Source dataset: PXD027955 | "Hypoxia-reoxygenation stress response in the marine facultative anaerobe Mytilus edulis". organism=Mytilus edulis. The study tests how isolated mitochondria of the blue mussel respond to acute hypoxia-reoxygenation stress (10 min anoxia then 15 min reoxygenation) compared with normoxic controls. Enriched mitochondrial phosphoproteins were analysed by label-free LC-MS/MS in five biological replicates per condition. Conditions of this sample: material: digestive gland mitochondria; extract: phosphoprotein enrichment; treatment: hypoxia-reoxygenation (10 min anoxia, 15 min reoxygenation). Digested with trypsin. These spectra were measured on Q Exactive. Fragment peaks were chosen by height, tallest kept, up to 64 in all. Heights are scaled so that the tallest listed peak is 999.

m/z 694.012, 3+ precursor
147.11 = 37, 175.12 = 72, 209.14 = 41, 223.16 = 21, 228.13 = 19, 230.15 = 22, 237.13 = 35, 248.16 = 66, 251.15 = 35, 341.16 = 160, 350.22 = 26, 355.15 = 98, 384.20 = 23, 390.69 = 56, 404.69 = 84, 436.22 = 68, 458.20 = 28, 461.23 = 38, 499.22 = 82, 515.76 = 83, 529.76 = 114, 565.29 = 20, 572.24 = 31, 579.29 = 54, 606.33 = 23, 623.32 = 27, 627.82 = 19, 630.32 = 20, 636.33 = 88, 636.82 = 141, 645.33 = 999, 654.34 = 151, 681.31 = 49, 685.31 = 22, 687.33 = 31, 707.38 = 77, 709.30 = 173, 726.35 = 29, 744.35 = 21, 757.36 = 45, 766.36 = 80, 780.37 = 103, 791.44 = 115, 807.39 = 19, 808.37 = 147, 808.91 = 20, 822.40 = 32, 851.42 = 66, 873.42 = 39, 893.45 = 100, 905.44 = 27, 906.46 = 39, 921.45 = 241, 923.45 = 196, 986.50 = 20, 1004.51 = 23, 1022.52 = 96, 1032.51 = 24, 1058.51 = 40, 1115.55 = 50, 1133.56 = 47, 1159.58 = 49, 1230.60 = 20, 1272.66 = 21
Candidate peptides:
1) ADRDNHVLHVTDTGIGMTK - 99%
Mods: none
Intensity explained: 50%
Backbone bonds with an ion: 15 of 18
Protein: HSP90B (MEDL_30204, A0A8S3S5L7)
Protein positions: 140-158
Taxon: Mytilus edulis
Observed mass: 2079.014 Da
Residues whose order the peaks leave open: A1-D4
Peaks accounted for: 921.45 (b8), 923.45 (y9), 709.30 (b6), 808.37 (b7), 529.76 (b9^2+), 780.37 (a7), 893.45 (a8), 355.15 (b6^2+), 1022.52 (y10), 404.69 (b7^2+), 766.36 (b14^2+), 707.38 (y7), 436.22 (y4), 248.16 (y2), 851.42 (b16^2+), 579.29 (b10^2+), 681.31 (a6), 1159.58 (y11), 757.36 (b14-H2O^2+), 209.14 (HV-CO internal), 1058.51 (b9), 461.23 (b8^2+), 147.11 (y1), 237.13 (HV internal), 251.15 (LH internal), 822.40 (y8), 687.33 (b12^2+), 572.24 (b5), 458.20 (b4), 905.44 (y9-H2O), 350.22 (HVL internal), 1004.51 (y10-H2O), 606.33 (y6), 230.15 (y2-H2O), 223.16 (LH-CO internal), 1272.66 (y12), 228.13 (GIG internal)